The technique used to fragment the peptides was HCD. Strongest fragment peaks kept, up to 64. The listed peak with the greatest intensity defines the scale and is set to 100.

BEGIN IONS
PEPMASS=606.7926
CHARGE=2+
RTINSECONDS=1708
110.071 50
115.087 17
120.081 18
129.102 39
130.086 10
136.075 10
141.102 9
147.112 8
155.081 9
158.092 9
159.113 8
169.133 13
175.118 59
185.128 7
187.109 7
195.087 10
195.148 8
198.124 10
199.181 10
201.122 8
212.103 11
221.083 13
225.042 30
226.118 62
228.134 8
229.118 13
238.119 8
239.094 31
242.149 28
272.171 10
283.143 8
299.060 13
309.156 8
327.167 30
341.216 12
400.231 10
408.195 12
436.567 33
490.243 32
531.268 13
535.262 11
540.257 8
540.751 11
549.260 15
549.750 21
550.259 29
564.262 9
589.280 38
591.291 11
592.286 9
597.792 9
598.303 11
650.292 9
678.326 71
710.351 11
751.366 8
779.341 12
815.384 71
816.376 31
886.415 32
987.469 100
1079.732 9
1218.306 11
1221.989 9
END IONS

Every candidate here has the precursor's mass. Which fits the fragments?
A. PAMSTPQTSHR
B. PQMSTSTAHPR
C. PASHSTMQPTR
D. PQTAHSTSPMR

Candidate D, PQTAHSTSPMR. Ion matches (b and y): 1 for A, 4 for B, 1 for C and 11 for D.

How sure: very strong
Peak identities: imm. H at 110.071 | y1-NH3 at 158.092 | y1 at 175.118 | a2 at 198.124 | b2 at 226.118 | b3-H2O at 309.156 | b3 at 327.167 | y7++ at 408.195 | y4 at 490.243 | b5 at 535.262 | y10-H2O++ at 549.260 | y10-NH3++ at 549.750 | y5 at 591.291 | precursor-H2O++ at 597.792 | y6 at 678.326 | y7 at 815.384 | y8 at 886.415 | y9 at 987.469